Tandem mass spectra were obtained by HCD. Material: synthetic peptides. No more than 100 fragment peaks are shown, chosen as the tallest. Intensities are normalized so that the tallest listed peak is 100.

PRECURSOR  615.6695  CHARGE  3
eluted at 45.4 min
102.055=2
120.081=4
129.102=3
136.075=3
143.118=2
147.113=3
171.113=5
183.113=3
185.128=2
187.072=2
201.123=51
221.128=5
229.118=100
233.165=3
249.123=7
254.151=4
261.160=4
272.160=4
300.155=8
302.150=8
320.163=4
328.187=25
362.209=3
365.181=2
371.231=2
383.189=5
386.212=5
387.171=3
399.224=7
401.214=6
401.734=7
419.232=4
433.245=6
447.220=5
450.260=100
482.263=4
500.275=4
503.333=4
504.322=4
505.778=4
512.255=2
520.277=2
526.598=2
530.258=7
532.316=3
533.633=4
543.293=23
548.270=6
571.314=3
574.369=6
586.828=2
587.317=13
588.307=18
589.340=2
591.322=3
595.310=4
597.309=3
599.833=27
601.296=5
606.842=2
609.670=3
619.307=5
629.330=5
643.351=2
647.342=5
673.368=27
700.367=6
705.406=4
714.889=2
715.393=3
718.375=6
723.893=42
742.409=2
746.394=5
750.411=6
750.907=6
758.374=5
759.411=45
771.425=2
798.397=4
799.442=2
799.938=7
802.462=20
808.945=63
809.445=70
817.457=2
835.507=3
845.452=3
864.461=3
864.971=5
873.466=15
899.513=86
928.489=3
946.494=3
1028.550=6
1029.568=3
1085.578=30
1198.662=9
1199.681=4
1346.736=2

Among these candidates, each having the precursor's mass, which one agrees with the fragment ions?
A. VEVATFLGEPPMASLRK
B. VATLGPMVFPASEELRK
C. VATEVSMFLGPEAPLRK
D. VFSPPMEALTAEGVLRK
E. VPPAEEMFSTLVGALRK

A (VEVATFLGEPPMASLRK).

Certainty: high, 99%
Interpreted peaks: y1 at 147.113, y4 at 503.333, y5 at 574.369, y6 at 705.406, y7 at 802.462, y7^2 at 401.734, y8 at 899.513, y8^2 at 450.260, y9 at 1028.550, y10 at 1085.578, y10^2 at 543.293, y11 at 1198.662, y11^2 at 599.833, y12^2 at 673.368, y13^2 at 723.893, y14^2 at 759.411, y15^2 at 808.945, y16^2 at 873.466, b2 at 229.118, b3 at 328.187, b4 at 399.224, b5 at 500.275, b6 at 647.342, b9 at 946.494, y1-18 at 129.102, y9-18^2 at 505.778, y11-17^2 at 591.322, y13-18^2 at 714.889, y14-18^2 at 750.411, y15-18^2 at 799.938, y16-18^2 at 864.461, b5-18 at 482.263, b6-18 at 629.330, b7-18 at 742.409, b8-18 at 799.442, a2 at 201.123, a4 at 371.231, p-18^3 at 609.670, int VA-28 at 143.118, int VA at 171.113, int GE at 187.072, int TF-28 at 221.128, int FL-28 at 233.165, int TF at 249.123, int VAT-18 at 254.151, int FL at 261.160, int VAT at 272.160, int EVA at 300.155, int ATF-18 at 302.150, int ATF at 320.163, int TFL at 362.209, int PMAS at 387.171, int VATF at 419.232, int ATFL at 433.245, int PPMASL at 597.309, E immonium at 102.055, F immonium at 120.081, y13-18^2 isotope at 715.393, y14-18^2 isotope at 750.907, y15^2 isotope at 809.445